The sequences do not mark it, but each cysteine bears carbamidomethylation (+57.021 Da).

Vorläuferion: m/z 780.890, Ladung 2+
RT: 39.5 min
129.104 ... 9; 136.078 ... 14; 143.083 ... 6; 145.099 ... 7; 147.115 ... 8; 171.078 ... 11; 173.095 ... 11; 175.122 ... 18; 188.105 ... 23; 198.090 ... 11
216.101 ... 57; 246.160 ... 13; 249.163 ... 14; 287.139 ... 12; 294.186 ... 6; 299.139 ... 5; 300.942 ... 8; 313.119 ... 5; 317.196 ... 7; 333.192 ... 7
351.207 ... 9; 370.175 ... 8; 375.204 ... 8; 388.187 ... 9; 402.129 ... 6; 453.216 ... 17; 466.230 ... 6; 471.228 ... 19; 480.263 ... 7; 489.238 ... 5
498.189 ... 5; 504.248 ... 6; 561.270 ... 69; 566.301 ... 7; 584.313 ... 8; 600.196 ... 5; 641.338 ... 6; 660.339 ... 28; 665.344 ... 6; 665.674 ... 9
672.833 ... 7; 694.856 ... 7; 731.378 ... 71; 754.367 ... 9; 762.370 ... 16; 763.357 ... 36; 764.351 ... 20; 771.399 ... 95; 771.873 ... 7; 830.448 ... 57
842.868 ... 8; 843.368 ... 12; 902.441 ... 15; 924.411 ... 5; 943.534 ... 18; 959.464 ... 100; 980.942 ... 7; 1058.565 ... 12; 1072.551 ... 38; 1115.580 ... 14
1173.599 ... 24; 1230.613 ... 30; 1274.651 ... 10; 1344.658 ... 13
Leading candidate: TANTTIGMPGHFSAR (0.90)
PTMs: none | Molecular formula: C66H105N21O21S | Calculated monoisotopic mass: 1559.7515 Da | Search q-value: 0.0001 | Protein match: Ethanolamine ammonia-lyase large subunit (eutB, A0AAW9JR96) | Residues the ladder does not order: T1-A2, P9-H11
Peak labels:
145.10,a2
173.10,b2
175.12,y1
246.16,y2
287.14,b3
333.19,y3
370.18,b4-H2O
388.19,b4
471.23,b5-H2O
480.26,y4
489.24,b5
584.31,b6-H2O
641.34,b7-H2O
694.86,y13++
754.37,y7-NH3
771.40,y7
902.44,y8
959.46,y9
1072.55,y10
1173.60,y11
1274.65,y12

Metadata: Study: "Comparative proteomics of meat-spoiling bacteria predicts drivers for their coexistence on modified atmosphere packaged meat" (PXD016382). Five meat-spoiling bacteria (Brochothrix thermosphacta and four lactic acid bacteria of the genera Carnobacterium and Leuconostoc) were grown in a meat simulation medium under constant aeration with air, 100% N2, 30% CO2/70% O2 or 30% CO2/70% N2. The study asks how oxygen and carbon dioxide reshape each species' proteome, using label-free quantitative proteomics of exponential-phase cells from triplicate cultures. The sample: material: bacterial cells; medium: meat simulation medium; time: exponential growth phase. The proteins had been digested by trypsin. The measurements used Q Exactive HF-X as the mass spectrometer and HCD for fragmentation.